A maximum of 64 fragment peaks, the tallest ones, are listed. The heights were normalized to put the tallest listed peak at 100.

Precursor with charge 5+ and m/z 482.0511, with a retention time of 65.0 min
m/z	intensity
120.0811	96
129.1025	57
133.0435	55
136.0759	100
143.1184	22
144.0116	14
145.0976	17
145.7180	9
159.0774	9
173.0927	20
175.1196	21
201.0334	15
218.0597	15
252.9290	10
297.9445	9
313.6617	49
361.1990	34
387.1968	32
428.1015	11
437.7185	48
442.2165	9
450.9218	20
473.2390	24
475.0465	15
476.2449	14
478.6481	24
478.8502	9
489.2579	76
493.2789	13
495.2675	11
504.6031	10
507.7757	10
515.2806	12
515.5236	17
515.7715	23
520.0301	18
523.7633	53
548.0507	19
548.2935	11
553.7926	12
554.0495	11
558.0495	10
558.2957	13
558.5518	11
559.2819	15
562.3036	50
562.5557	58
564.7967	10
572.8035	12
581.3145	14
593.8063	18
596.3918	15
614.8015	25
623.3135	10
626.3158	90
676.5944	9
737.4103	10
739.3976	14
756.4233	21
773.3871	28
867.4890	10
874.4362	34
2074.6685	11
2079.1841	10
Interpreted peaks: Imm-F (120.0811), a1 (133.0435), Imm-Y (136.0759), internal AT-CO (145.0976), internal AT (173.0927), y1 (175.1196), b2 (218.0597), y4²⁺ (313.6617), y2 (361.1990), y5²⁺ (387.1968), y6²⁺ (437.7185), y7²⁺ (473.2390), p-NH3⁵⁺ (478.6481), p-NH3⁵⁺ isotope (478.8502), y3 (489.2579), y8²⁺ (523.7633), y9²⁺ (559.2819), b10-NH3²⁺ (572.8035), b10²⁺ (581.3145), y10-NH3²⁺ (614.8015), y10²⁺ (623.3135), y4 (626.3158), b7-NH3 (739.3976), b7 (756.4233), y5 (773.3871), b8-NH3 (867.4890), y6 (874.4362)
Hits:
- C[Carbamidomethyl]GIVRGLKYNQATATFHQWR (very high)
Mods: carbamidomethylation on C1
Elemental formula: C107H164N34O28S
Theoretical neutral mass: 2405.2175 Da
Explained intensity: 61%
Source protein: Protein enabled (LOC113505047, A0A7E5WRE6)
Location: 100-119
Measured neutral mass: 2405.219 Da
Specificity: one end was not made by the enzyme
Order not fixed by the main ion series: C1-G2, I3-L7, K8-N10

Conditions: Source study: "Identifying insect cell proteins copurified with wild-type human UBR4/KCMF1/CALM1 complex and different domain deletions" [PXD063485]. The sample is from Trichoplusia ni. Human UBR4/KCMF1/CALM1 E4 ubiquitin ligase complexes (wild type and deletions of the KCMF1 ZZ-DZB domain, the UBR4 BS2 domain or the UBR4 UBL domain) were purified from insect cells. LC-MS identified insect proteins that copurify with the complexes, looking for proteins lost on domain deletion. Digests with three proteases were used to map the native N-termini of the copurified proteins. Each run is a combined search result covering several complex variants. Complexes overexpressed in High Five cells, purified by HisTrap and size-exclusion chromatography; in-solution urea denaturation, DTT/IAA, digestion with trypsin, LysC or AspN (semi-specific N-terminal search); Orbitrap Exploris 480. Sample details: strain: High Five cells; material: purified recombinant human UBR4/KCMF1/CALM1 complex with copurified insect proteins; extract: HisTrap affinity and size-exclusion purification. Enzyme: Asp-N. Which instrument and fragmentation? Orbitrap Exploris 480 and HCD.